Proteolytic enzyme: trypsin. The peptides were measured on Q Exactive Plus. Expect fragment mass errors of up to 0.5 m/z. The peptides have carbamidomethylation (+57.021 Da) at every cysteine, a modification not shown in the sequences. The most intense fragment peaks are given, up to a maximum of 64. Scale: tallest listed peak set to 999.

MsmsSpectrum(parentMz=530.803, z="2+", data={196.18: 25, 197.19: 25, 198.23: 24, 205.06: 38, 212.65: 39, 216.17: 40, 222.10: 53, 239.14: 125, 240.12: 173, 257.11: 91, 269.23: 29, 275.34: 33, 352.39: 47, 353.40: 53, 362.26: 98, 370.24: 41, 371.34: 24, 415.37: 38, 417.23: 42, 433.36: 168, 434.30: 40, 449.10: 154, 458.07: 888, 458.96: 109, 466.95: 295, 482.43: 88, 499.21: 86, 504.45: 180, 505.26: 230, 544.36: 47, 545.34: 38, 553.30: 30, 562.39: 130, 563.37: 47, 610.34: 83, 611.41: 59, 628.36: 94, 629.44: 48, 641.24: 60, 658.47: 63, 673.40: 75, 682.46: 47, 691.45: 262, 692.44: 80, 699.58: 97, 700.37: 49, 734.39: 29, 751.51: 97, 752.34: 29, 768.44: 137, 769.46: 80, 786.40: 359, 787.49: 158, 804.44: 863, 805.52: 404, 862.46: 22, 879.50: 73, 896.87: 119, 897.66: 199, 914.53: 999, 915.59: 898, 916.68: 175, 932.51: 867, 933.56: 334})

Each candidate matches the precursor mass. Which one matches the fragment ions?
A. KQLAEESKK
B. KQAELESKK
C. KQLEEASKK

Answer: C, KQLEEASKK.

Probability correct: 0.99
Peak labels: y2 +KK 275.34 | y3 +S 362.26 | y4 +A 433.36 | y5 +E 562.39 | y6 +E 691.45 | y7 +L 804.44 | y8 +Q 932.51 | y8^2 466.95 | b2 +KQ 257.11 | b3 +L 370.24 | b4 +E 499.21 | b5 +E 628.36 | b7 +AS 786.40 | b8 +K 914.53 | y4-H2O 415.37 | y5-H2O 544.36 | y6-H2O 673.40 | b2-H2O 239.14 | b2-NH3 240.12 | b3-H2O 352.39 | b5-H2O 610.34 | b7-H2O 768.44 | b8^2 or y8-H2O^2 458.07 | y4 13C 434.30 | y5 13C 563.37 | b5 13C 629.44 | y6 13C 692.44 | b7-H2O 13C 769.46 | b7 13C 787.49 | y7 13C 805.52 | y8 13C 933.56